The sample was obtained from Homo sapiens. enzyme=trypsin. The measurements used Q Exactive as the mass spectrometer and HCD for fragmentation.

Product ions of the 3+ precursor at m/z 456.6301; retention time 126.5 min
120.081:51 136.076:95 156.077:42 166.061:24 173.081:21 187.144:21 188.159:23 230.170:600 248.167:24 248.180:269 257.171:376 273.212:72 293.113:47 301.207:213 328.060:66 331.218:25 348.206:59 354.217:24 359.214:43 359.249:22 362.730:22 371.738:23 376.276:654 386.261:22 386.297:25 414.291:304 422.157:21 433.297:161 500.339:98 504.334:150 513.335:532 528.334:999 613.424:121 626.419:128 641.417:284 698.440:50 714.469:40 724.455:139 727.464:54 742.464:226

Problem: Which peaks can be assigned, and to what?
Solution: 376.276 -> y(1) +K(tmt), 513.335 -> y(2) +H, 257.171 -> y(2)^2+, 626.419 -> y(3) +I, 727.464 -> y(4) +T, 301.207 -> b(1) +(tmt)-A, 414.291 -> b(2) +L, 528.334 -> b(3) +N, 641.417 -> b(4) +I, 742.464 -> b(5) +T, 359.249 -> y(1)-17, 724.455 -> b(5)-18, 273.212 -> a(1), 386.297 -> a(2), 500.339 -> a(3), 613.424 -> a(4), 714.469 -> a(5), 230.170 -> intact tag

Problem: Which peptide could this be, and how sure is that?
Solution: (tmt)-ALNITIHK(tmt)
Confidence in the match: almost certain
Competing matches: none close

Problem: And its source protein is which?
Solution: Protein CLEC16A (CLEC16A, Q2KHT3), residues 769 to 776.

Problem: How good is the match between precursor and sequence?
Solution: Against the calculated m/z of 456.6307, the error is -1.3 ppm.